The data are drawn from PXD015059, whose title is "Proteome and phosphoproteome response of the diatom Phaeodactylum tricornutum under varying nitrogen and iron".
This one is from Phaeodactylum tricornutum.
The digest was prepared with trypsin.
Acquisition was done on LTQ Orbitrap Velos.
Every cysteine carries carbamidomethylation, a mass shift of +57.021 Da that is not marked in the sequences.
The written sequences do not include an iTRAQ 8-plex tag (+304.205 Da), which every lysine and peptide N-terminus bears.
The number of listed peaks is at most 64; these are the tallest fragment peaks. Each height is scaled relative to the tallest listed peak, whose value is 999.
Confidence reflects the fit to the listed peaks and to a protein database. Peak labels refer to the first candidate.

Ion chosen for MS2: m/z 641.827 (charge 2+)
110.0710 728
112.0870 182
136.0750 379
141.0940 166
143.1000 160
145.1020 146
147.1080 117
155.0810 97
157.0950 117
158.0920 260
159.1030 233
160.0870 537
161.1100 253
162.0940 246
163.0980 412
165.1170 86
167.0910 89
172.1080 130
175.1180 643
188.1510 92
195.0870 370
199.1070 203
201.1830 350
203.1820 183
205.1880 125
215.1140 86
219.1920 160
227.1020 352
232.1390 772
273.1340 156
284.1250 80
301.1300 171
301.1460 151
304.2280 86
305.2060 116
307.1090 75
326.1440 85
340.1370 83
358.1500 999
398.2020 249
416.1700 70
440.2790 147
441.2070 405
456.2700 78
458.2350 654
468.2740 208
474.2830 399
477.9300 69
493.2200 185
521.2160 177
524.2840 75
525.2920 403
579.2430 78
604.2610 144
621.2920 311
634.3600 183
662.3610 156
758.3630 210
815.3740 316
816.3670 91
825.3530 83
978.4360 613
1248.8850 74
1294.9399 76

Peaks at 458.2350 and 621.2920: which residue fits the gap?
The two peaks differ by 163.0570; this matches tyrosine (Y), residue mass 163.0633.

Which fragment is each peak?
175.12 is y1, 232.14 is y2, 458.24 is y4, 621.29 is y5, 758.36 is y6, 815.37 is y7, 468.27 is b1, 525.29 is b2, 662.36 is b3, 158.09 is y1-NH3, 215.11 is y2-NH3, 441.21 is y4-NH3, 604.26 is y5-NH3, 440.28 is a1, 634.36 is a3, 284.13 is int(PEG), 358.15 is int(GHY), 110.07 is imm. H, 112.09 is imm. R-NH3, 136.08 is imm. Y

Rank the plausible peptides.
- YGHYPEGR (very strong)

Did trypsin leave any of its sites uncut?
None.

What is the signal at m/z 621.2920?
Ion: y5. m/z: 621.2920. Corresponds to the last 5 residues (YPEGR), charge 1+.

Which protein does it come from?
Phytase-like domain-containing protein (PHATRDRAFT_47612, B7G4A0), residues 327 to 334.